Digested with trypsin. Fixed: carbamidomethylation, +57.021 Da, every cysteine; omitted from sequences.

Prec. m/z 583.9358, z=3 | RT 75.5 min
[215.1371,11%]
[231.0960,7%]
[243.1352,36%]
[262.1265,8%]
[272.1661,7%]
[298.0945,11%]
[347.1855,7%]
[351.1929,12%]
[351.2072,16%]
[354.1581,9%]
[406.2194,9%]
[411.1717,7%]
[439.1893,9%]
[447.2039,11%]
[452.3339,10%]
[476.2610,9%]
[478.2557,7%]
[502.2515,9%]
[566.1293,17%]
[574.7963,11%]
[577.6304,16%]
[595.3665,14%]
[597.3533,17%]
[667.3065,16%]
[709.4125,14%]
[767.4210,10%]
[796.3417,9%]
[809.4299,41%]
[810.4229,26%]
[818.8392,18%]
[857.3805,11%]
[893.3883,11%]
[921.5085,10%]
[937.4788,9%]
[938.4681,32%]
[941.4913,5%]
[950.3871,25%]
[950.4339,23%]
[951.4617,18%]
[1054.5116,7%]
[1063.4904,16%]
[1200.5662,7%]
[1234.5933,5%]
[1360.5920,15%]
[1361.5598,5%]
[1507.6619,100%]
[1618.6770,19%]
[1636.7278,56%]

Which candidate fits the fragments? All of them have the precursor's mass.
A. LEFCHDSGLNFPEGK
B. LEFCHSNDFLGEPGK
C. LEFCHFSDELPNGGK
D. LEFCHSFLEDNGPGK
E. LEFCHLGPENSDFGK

E, which is LEFCHLGPENSDFGK. Matches among the b and y ions: 6 for A, 6 for B, 6 for C, 6 for D and 13 for E.

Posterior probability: 0.99
Interpreted peaks: {"a_2": 215.1371, "b_2": 243.1352, "internal-CH": 298.0945, "y_3": 351.2072, "y_8++": 447.2039, "y_6": 667.3065, "y_7": 796.3417, "b_7": 857.3805, "y_8": 893.3883, "y_9": 950.4339, "y_10": 1063.4904, "y_11": 1200.5662, "y_12": 1360.5920, "y_13": 1507.6619, "y_14-H2O": 1618.6770, "y_14": 1636.7278}